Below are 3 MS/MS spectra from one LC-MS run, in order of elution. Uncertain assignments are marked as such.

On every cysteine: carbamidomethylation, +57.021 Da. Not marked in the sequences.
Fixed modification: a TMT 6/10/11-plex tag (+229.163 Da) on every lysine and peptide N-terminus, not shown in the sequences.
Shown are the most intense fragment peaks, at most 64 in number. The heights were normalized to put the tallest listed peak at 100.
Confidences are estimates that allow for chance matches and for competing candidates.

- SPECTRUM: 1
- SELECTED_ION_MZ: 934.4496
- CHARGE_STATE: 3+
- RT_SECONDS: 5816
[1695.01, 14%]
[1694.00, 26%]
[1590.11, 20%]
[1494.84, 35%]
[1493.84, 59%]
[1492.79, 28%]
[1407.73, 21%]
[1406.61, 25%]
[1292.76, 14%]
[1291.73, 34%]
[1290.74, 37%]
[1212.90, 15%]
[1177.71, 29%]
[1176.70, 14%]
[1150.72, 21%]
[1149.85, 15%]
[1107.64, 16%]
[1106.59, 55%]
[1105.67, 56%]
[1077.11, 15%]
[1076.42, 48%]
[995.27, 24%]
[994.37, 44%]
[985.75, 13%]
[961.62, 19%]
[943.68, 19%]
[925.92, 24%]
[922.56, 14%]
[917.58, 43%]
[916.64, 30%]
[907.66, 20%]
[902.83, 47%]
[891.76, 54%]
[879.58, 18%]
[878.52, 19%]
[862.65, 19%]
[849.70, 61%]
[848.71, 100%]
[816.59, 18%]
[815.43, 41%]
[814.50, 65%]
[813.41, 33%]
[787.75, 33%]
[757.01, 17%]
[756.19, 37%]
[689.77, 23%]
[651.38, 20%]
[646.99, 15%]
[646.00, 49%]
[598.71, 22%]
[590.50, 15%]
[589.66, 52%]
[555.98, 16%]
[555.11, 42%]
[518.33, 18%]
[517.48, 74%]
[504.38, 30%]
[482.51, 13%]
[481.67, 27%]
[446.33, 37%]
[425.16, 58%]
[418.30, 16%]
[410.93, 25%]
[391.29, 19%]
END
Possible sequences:
1. SEAPPHIFSISDN[+0.9840]AYQYM[+15.9949]LTDR (55%)
2. SEAPPHIFSISDNAYQ[+0.9840]YM[+15.9949]LTDR (15%)
Fragment annotation, taking the likeliest candidate: 391.29 y3, 504.38 y4, 651.38 y5, 814.50 y6, 1105.67 y8, 1176.70 y9, 1291.73 y10, 1406.61 y11, 1493.84 y12, 1694.00 y14, 446.33 b2, 517.48 b3, 848.71 b6, 425.16 b6++, 961.62 b7, 481.67 b7++, 555.11 b8++, 598.71 b9++, 756.19 b12++, 813.41 b13++, 1076.42 b17++, 1149.85 b18++, 943.68 b7-H2O, 1177.71 b9-H2O, 689.77 b11-H2O++, 985.75 b16-H2O++, 518.33 b3 13C, 815.43 y6 13C, 849.70 b6 13C, 1292.76 y10 13C, 1407.73 y11 13C, 1494.84 y12 13C, 1695.01 y14 13C

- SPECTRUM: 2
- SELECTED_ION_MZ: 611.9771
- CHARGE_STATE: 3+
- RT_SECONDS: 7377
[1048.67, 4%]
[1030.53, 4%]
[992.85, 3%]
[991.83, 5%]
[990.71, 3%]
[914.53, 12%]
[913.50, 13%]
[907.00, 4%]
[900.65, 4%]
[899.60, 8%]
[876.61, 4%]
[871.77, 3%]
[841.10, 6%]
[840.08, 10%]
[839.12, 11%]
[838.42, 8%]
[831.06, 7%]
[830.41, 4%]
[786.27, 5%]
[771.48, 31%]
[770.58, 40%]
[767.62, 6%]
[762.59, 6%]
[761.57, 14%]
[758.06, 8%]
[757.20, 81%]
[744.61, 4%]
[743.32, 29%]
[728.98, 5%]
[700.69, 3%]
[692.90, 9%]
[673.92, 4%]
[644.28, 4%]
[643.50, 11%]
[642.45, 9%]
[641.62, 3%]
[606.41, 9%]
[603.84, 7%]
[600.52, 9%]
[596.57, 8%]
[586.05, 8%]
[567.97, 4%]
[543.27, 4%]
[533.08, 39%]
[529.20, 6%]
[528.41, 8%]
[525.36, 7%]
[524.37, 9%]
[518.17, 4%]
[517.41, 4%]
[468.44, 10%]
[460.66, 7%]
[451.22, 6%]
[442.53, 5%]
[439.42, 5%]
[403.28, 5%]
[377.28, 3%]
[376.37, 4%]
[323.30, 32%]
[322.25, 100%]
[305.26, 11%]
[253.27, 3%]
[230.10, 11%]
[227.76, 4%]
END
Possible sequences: no reliable match

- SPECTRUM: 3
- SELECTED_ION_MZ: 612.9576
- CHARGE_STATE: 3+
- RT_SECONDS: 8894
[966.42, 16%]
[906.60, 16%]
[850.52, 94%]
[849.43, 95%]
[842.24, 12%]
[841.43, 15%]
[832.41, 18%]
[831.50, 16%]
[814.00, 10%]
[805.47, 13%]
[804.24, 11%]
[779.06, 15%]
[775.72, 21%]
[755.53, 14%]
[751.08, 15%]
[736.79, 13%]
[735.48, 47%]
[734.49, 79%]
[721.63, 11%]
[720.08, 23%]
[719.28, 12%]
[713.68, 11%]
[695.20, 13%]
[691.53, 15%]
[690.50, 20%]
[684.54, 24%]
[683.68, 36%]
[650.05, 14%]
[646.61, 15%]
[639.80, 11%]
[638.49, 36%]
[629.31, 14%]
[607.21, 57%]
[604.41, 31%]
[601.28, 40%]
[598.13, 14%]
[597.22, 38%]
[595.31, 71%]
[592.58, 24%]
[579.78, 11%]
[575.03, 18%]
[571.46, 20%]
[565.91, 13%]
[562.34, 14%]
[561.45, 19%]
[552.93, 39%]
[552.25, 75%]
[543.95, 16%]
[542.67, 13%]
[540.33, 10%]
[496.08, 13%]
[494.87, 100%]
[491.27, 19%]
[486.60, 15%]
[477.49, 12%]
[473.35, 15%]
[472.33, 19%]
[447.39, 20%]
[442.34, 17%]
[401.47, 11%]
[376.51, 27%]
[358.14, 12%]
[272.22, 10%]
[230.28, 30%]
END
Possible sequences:
1. IEFDDFEECLLR and a sodium ion in place of a proton (+21.982 Da), position not fixed by the fragments (90%)
Protein's organism: Mus musculus
Fragment annotation: 401.47 y3, 561.45 y4, 690.50 y5, 841.43 y6, 494.87 y7++, 552.25 y8++, 683.68 y10++, 472.33 b2, 734.49 b4, 849.43 b5, 775.72 b10++, 831.50 b5-H2O, 607.21 parent-H2O+++, 735.48 b4 13C

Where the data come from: Taxonomy: Mus musculus. Whole hearts lysed in SDS buffer, reduced/alkylated, methanol/chloroform precipitated, Lys-C/trypsin digested, TMT 10-plex labelled, basic reversed-phase fractionated into 24 fractions, LC-MS/MS on Orbitrap Fusion. Recorded for this sample: strain: Diversity Outbred; material: heart; mixed in run: 10 mice of ages 6, 12 and 18 months, both sexes. The peptides come from proteins digested with trypsin. Acquired on Orbitrap Fusion with CID. The fragment scans are low resolution (about ±0.5 m/z).